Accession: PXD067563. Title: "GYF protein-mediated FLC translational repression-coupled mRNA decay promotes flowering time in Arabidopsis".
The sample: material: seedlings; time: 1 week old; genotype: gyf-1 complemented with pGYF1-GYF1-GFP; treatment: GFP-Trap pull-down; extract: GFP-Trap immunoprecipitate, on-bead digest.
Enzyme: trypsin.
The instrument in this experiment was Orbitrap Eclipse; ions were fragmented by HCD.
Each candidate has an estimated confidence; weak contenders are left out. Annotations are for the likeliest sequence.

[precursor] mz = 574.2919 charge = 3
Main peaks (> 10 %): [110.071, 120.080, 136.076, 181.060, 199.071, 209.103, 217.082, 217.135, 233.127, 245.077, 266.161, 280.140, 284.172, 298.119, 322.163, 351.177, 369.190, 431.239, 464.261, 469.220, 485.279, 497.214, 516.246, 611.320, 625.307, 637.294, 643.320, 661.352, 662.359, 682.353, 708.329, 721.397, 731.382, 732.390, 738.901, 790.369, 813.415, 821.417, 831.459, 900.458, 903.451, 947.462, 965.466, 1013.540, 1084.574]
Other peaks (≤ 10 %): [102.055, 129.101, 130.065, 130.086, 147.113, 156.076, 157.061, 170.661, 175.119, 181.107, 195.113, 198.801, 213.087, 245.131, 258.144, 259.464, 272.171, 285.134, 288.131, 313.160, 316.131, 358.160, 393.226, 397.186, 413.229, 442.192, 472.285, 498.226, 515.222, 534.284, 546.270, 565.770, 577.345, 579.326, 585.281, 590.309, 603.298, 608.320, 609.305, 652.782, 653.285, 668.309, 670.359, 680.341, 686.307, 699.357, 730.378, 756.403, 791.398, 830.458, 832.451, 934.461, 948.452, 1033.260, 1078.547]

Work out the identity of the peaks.
147.113 [y1 +K] | 284.172 [y2 +H] | 431.239 [y3 +F] | 546.270 [y4 +D] | 643.320 [y5 +P] | 322.163 [y5 2+] | 756.403 [y6 +L] | 900.458 [y8 +SG] | 1013.540 [y9 +L] | 1084.574 [y10 +A] | 611.320 [y11 2+ +H] | 682.353 [y13 2+ +AA] | 738.901 [y14 2+ +I] | 245.077 [b2 +DE] | 358.160 [b3 +I] | 637.294 [b6 +AAH] | 708.329 [b7 +A] | 821.417 [b8 +L] | 965.466 [b10 +SG] | 1078.547 [b11 +L] | 129.101 [y1-H2O] | 130.086 [y1-NH3] | 266.161 [y2-H2O] | 413.229 [y3-H2O] | 625.307 [y5-H2O] | 313.160 [y5-H2O 2+] | 534.284 [y10-NH3 2+] | 947.462 [b10-H2O] | 217.082 [a2] | 181.107 [AH-CO internal] | 209.103 [AH internal] | 213.087 [PD internal] | 258.144 [LSG internal] | 280.140 [AAH internal] | 285.134 [FH internal] | 351.177 [AAHA internal] | 393.226 [IAAH internal] | 497.214 [PDFH internal] | 102.055 [immonium E] | 110.071 [immonium H] | 120.080 [immonium F]

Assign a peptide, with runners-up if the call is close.
DEIAAHALSGLPDFHK (firm)

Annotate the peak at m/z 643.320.
For m/z 643.320, the assignment is y5: the last 5 residues (PDFHK), charge 1+.

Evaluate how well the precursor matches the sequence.
The theoretical value, m/z 574.2933, yields a relative error of -2.4 ppm.

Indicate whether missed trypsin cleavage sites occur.
No site was missed.

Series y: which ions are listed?
y1, y2, y3, y4, y5, y6, y8, y9, y10, y11, y13 and y14.